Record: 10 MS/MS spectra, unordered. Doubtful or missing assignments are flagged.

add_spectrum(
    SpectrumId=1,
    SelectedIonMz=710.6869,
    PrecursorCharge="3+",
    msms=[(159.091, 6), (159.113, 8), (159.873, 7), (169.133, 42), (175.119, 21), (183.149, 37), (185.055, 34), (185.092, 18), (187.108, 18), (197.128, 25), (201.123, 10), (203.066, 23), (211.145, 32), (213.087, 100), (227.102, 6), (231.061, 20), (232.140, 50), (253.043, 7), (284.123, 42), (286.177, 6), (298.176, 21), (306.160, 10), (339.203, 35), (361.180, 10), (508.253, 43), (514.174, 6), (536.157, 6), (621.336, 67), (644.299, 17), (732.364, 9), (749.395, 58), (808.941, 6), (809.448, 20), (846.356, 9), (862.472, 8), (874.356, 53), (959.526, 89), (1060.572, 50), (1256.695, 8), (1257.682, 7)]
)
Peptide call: DDPDAPLQPVTPLQLFEGR with a sodium ion in place of a proton (+21.982 Da); the site is not settled
Confidence: high
Precursor neutral mass: 2129.039 Da
Fragment assignments: 175.119 [y_1]; 232.140 [y_2]; 361.180 [y_3]; 508.253 [y_4]; 621.336 [y_5]; 749.395 [y_6]; 862.472 [y_7]; 959.526 [y_8]; 1060.572 [y_9]; 1256.695 [y_11]; 231.061 [b_2]; 536.157 [b_5]; 874.356 [b_8]; 732.364 [y_6-NH3]; 203.066 [a_2]; 846.356 [a_8]; 169.133 [int PV-CO]; 183.149 [int PL-CO]; 185.092 [int DP-CO]; 197.128 [int PV]; 201.123 [int VT]; 211.145 [int PL]; 213.087 [int DP]; 298.176 [int PVT]; 339.203 [int PLQ]; 644.299 [int PD[+21.9819]APLQ]

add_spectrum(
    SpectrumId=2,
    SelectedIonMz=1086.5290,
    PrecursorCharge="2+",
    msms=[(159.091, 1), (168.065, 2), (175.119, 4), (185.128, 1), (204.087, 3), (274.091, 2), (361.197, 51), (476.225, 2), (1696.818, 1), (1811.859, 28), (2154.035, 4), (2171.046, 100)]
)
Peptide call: ALASYVAAC[+57.0215]QAAGVVIEDWR, carrying a sodium ion in place of a proton (+21.982 Da) at an undetermined site
Confidence: low
Precursor neutral mass: 2171.043 Da
Fragment assignments: 175.119 [y_1]; 361.197 [y_2]; 476.225 [y_3]; 185.128 [b_2]; 1696.818 [b_17]; 1811.859 [b_18]; 159.091 [imm(W)]

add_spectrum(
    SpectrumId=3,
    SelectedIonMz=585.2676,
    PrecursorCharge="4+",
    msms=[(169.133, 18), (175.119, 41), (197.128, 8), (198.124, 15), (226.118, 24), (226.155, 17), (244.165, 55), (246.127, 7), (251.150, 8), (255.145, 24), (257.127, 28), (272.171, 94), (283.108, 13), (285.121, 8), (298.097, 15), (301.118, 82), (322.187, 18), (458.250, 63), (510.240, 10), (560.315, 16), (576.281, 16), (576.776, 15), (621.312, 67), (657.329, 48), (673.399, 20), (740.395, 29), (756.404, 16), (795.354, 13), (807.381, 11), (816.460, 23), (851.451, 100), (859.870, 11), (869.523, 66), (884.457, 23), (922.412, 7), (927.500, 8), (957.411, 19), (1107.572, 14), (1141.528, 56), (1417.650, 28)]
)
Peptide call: AIHC[+57.0215]PRPH[+57.0215]DFENGEYWPR
Confidence: very low
Other possibilities: [+57.0215]-AIHC[+57.0215]PRPHDFENGEYWPR, very low; AIHC[+57.0215]PRPHD[+57.0215]FENGEYWPR, very low
The peaks do not settle the modification site.
Precursor neutral mass: 2337.041 Da
Fragment assignments, taking the likeliest candidate: 175.119 [y_1]; 272.171 [y_2]; 458.250 [y_3]; 621.312 [y_4]; 807.381 [y_6]; 322.187 [b_3]; 1141.528 [b_9]; 1417.650 [b_11]; 255.145 [y_2-NH3]

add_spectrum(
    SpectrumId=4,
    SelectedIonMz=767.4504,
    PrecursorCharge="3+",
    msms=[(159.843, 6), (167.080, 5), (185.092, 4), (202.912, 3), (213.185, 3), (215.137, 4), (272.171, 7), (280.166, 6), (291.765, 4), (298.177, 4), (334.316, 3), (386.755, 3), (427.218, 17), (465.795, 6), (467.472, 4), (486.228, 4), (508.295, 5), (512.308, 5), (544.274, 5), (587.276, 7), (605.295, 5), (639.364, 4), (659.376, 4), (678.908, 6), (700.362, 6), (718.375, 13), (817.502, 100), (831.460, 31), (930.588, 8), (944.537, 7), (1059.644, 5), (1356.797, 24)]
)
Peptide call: [+57.0215]-VPSYTLILPSLELPVLHVPR
Confidence: low
Precursor neutral mass: 2299.329 Da
Fragment assignments: 272.171 [y_2]; 508.295 [y_4]; 817.502 [y_7]; 930.588 [y_8]; 465.795 [y_8(2+)]; 1059.644 [y_9]; 1356.797 [y_12]; 678.908 [y_12(2+)]; 605.295 [b_5]; 718.375 [b_6]; 831.460 [b_7]; 944.537 [b_8]; 486.228 [b_4-H2O]; 587.276 [b_5-H2O]; 700.362 [b_6-H2O]; 167.080 [int PS-H2O]; 185.092 [int PS]; 215.137 [int TL]; 280.166 [int LPS-H2O]; 298.177 [int LPS]; 427.218 [int PSLE]

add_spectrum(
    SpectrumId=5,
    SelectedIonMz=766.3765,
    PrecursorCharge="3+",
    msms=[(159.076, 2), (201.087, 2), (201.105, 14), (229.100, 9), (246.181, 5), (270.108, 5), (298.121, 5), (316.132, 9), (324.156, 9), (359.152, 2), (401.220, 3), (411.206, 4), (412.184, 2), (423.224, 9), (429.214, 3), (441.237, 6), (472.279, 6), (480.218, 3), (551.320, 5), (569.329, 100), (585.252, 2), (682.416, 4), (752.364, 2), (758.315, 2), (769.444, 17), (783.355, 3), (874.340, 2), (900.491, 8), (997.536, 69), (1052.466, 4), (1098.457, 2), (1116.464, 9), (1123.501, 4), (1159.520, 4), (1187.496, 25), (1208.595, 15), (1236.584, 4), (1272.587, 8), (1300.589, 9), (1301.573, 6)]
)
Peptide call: GTEAAGAM[+15.9949]FLEAIPMSIPPEVK plus a sodium ion in place of a proton (+21.982 Da), site not determined
Confidence: high
Precursor neutral mass: 2296.108 Da
Fragment assignments: 246.181 [y_2]; 472.279 [y_4]; 569.329 [y_5]; 682.416 [y_6]; 769.444 [y_7]; 900.491 [y_8]; 997.536 [y_9]; 159.076 [b_2]; 874.340 [b_9]; 1116.464 [b_11]; 1187.496 [b_12]; 1300.589 [b_13]; 551.320 [y_5-H2O]; 1052.466 [b_11-CH4SO]; 1098.457 [b_11-H2O]; 1123.501 [b_12-CH4SO]; 1236.584 [b_13-CH4SO]; 1272.587 [a_13]; 201.087 [int EA]; 201.105 [int PM-CO]; 229.100 [int PM]; 298.121 [int PMS-H2O]; 316.132 [int PMS]; 324.156 [int PPE]; 423.224 [int PPEV]; 429.214 [int IPMS]

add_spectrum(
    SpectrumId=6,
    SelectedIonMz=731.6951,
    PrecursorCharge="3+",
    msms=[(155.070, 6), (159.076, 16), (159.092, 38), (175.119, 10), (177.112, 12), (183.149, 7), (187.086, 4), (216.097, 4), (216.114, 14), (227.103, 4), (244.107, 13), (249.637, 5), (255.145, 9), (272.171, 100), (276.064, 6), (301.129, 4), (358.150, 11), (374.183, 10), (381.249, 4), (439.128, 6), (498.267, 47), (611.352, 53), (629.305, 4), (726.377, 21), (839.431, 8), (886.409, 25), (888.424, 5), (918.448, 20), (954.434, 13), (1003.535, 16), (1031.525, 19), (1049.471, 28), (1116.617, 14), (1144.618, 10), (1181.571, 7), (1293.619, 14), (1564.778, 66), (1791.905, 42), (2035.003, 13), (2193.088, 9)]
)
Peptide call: no peptide assigned
Precursor neutral mass: 2192.063 Da

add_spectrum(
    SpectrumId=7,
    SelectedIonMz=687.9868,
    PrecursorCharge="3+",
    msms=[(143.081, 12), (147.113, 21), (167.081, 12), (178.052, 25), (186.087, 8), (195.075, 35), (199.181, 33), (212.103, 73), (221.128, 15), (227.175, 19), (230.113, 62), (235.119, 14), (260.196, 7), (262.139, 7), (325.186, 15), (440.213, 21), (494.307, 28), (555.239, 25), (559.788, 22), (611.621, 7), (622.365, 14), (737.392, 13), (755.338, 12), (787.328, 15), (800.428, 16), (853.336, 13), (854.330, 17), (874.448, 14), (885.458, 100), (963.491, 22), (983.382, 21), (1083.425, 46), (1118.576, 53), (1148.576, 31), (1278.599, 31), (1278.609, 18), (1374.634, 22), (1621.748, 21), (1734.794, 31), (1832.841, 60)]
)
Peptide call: TQPN[+0.9840]LDNC[+57.0215]PFHDQPHLK
Confidence: low
Other possibilities: TQPNLDN[+0.9840]C[+57.0215]PFHDQPHLK, low
The peaks do not settle the modification site.
Precursor neutral mass: 2060.939 Da
Fragment assignments, taking the likeliest candidate: 147.113 [y_1]; 260.196 [y_2]; 494.307 [y_4]; 622.365 [y_5]; 737.392 [y_6]; 874.448 [y_7]; 1118.576 [y_9]; 559.788 [y_9(2+)]; 1278.609 [y_10]; 1832.841 [y_15]; 611.621 [y_15(3+)]; 230.113 [b_2]; 1374.634 [y_11-H2O]; 212.103 [b_2-H2O]; 555.239 [int PN[+0.9840]LDN]

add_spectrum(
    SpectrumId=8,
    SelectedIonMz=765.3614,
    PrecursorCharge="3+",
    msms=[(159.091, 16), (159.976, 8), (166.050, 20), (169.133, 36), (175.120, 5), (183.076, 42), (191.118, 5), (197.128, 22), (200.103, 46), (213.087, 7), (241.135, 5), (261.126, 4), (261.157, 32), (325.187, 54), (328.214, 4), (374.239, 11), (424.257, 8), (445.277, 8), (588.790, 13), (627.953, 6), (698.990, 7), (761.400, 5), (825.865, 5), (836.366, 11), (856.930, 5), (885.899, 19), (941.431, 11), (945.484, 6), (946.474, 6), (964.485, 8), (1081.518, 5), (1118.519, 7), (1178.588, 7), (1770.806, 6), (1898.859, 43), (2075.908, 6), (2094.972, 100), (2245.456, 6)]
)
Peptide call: AQPVQVAEGSEPDGFWEALGGK with a sodium ion in place of a proton (+21.982 Da) (unlocalised)
Confidence: low
Precursor neutral mass: 2293.062 Da
Fragment assignments: 261.157 [y_3]; 374.239 [y_4]; 445.277 [y_5]; 964.485 [y_9]; 588.790 [y_11(2+)]; 836.366 [y_16(2+)]; 1770.806 [y_17]; 885.899 [y_17(2+)]; 1898.859 [y_18]; 2094.972 [y_20]; 200.103 [b_2]; 1118.519 [b_11]; 946.474 [y_9-H2O]; 941.431 [y_18-NH3(2+)]; 183.076 [b_2-NH3]; 169.133 [int PV-CO]; 197.128 [int PV]; 213.087 [int PD]; 325.187 [int QPV]; 424.257 [int PVQV]; 159.091 [imm(W)]

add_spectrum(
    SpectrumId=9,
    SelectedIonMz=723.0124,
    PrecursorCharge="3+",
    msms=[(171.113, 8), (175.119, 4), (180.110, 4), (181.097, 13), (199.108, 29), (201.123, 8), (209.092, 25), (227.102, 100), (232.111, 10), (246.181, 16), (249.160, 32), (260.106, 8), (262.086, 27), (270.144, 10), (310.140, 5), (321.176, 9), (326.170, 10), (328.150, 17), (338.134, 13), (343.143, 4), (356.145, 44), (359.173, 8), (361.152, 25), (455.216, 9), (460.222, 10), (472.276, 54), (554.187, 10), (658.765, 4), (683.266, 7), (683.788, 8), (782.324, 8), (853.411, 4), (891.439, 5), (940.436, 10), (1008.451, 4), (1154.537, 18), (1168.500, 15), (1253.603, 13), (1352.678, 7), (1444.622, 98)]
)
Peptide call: [+27.9949]-TPEVTC[+57.0215]VVVDVSHEDPEVK
Confidence: moderate
Other possibilities: T[+27.9949]PEVTC[+57.0215]VVVDVSHEDPEVK, very low
The peaks do not settle the modification site.
Precursor neutral mass: 2166.015 Da
Fragment assignments, taking the likeliest candidate: 246.181 [y_2]; 472.276 [y_4]; 853.411 [y_7]; 940.436 [y_8]; 1154.537 [y_10]; 1253.603 [y_11]; 1352.678 [y_12]; 227.102 [b_2]; 356.145 [b_3]; 455.216 [b_4]; 209.092 [b_2-H2O]; 338.134 [b_3-H2O]; 199.108 [a_2]; 328.150 [a_3]; 201.123 [int VT]; 232.111 [int C[+57.0215]V-CO]; 260.106 [int C[+57.0215]V]; 262.086 [int TC[+57.0215]]; 326.170 [int PEV]; 343.143 [int VTC[+57.0215]-H2O]; 359.173 [int C[+57.0215]VV]; 361.152 [int VTC[+57.0215]]; 460.222 [int VTC[+57.0215]V]

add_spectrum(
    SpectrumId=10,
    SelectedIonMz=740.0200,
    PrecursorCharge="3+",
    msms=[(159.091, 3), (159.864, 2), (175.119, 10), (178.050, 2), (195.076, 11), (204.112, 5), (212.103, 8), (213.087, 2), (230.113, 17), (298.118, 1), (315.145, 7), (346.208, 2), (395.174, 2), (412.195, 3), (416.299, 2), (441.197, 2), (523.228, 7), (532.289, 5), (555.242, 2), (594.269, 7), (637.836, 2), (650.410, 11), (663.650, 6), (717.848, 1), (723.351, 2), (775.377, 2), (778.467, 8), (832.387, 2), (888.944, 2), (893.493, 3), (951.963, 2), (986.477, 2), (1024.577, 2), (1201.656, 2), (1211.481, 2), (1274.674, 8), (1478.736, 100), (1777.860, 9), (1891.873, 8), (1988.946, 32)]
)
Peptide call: TQPN[+0.9840]LDNC[+57.0215]PFHDQPHLKR
Confidence: moderate
Other possibilities: TQPNLDN[+0.9840]C[+57.0215]PFHDQPHLKR, very low
The peaks do not settle the modification site.
Precursor neutral mass: 2217.038 Da
Fragment assignments, taking the likeliest candidate: 175.119 [y_1]; 416.299 [y_3]; 650.410 [y_5]; 778.467 [y_6]; 893.493 [y_7]; 1274.674 [y_10]; 637.836 [y_10(2+)]; 717.848 [y_11(2+)]; 832.387 [y_13(2+)]; 888.944 [y_14(2+)]; 1891.873 [y_15]; 1988.946 [y_16]; 663.650 [y_16(3+)]; 230.113 [b_2]; 986.477 [y_16-NH3(2+)]; 212.103 [b_2-H2O]; 213.087 [b_2-NH3]; 441.197 [int PN[+0.9840]LD]; 555.242 [int PN[+0.9840]LDN]

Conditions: The sample was sourced from Homo sapiens. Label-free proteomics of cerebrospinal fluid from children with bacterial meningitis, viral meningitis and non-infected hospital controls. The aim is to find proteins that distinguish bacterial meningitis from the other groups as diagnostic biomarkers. The digest was prepared with trypsin. Mass spectrometer used: Q Exactive. The peak lists were processed by MaxQuant, which moves fragments of known charge to their 1+ m/z.